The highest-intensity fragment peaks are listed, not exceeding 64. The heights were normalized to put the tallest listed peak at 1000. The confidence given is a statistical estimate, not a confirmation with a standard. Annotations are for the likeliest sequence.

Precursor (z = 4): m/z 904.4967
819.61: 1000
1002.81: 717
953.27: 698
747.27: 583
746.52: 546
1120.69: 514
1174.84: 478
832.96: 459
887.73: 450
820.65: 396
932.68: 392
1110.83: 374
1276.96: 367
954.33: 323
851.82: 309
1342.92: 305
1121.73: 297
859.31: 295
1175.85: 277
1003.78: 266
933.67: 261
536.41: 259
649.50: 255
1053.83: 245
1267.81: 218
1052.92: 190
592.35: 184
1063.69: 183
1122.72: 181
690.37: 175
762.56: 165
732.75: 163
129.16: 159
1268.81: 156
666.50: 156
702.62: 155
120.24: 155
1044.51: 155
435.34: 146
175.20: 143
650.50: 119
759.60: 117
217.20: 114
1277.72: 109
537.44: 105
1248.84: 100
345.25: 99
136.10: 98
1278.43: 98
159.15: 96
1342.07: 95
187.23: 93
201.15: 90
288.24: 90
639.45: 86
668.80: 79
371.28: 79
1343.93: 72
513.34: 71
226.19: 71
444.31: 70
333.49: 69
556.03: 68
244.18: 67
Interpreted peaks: 120.24 -> imm F; 175.20 -> y(1); 288.24 -> y(2); 435.34 -> y(3); 536.41 -> y(4); 537.44 -> y(4) M+1; 592.35 -> b(17)^3+; 639.45 -> b(6); 649.50 -> y(5); 650.50 -> y(5) M+1; 668.80 -> b(19)^3+; 702.62 -> b(20)^3+; 746.52 -> b(14)^2+; 762.56 -> y(6); 819.61 -> y(7); 820.65 -> y(7) M+1; 851.82 -> b(24)^3+; 859.31 -> b(16)^2+; 887.73 -> b(17)^2+; 932.68 -> y(8); 933.67 -> y(8) M+1; 953.27 -> b(18)^2+; 1002.81 -> b(19)^2+; 1063.69 -> y(9); 1110.83 -> b(21)^2+; 1120.69 -> y(10); 1121.73 -> y(10) M+1; 1174.84 -> b(22)^2+; 1267.81 -> y(11); 1268.81 -> y(11) M+1; 1276.96 -> b(24)^2+
First choice: KGIQVLPDGRVTNIPQGMVTDQFGMIGLLTFIR, probability 0.99
Calculated mass: 3613.9477 Da; Backbone bonds with an ion: 19 of 32; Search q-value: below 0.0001; Source protein: CCR4-NOT transcription complex subunit 2 (Cnot2, Q8C5L3); Species: Mus musculus

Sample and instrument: The sample analysed here came from Mus musculus. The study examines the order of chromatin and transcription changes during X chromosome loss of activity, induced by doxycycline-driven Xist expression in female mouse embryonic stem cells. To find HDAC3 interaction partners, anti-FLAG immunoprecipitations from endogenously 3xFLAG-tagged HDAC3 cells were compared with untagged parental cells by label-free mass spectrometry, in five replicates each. Sample details: strain: TX1072 female embryonic stem cell line or derived clone; material: embryonic stem cell nuclear extract; extract: anti-FLAG immunoprecipitation, on-bead digest. Enzyme: trypsin. Run on Orbitrap Fusion, fragmented with HCD. Fragment m/z values are accurate only to about 0.5.